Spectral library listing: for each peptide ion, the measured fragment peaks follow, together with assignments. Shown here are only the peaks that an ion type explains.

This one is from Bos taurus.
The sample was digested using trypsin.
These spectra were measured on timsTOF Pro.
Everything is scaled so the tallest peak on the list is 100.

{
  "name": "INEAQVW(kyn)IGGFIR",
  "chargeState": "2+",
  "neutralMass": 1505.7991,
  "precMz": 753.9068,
  "peaks": {"549.315": [100, "y5"], "852.474": [81, "y7"], "951.537": [63, "y8"], "655.341": [48, "b6"], "556.275": [44, "b5"], "357.178": [28, "b3"], "745.896": [26, "precursor-NH3^2+ isotope"], "428.215": [26, "b4"], "745.401": [23, "precursor-NH3^2+"], "1080.599": [19, "y9 isotope"], "1079.595": [17, "y9"], "958.496": [15, "b8"], "662.395": [14, "y6"], "640.351": [13, "y11^2+"], "845.409": [13, "b7"], "1150.636": [13, "y10"], "492.290": [13, "y4"]}
}
Conf.: good

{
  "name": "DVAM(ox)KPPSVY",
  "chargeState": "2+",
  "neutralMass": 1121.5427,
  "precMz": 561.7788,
  "peaks": {"908.455": [100, "y8"], "454.734": [63, "y8^2+"], "690.382": [39, "y6"], "837.418": [25, "y7"], "842.407": [24, "b8"], "941.468": [15, "b9"], "286.142": [12, "b3"], "462.238": [11, "b9-H2O^2+"], "844.457": [11, "y8-CH4SO"], "215.106": [10, "b2"], "422.730": [10, "y8-CH4SO^2+"], "923.453": [9, "b9-H2O"], "824.399": [9, "b8-H2O"], "433.171": [5, "b4"], "552.774": [5, "precursor-H2O^2+"]}
}
Conf.: firm

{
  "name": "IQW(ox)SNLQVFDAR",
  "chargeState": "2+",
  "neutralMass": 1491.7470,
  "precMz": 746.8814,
  "peaks": {"626.311": [100, "y10^2+"], "607.310": [37, "y5"], "690.334": [36, "y11^2+"], "1049.545": [35, "y9"], "508.248": [33, "y4"], "735.378": [30, "y6"], "617.302": [29, "y10-H2O^2+"], "444.224": [28, "b3"], "681.832": [23, "y11-NH3^2+"], "246.157": [21, "y2"], "848.457": [19, "y7"], "886.439": [17, "b7"]}
}
Conf.: good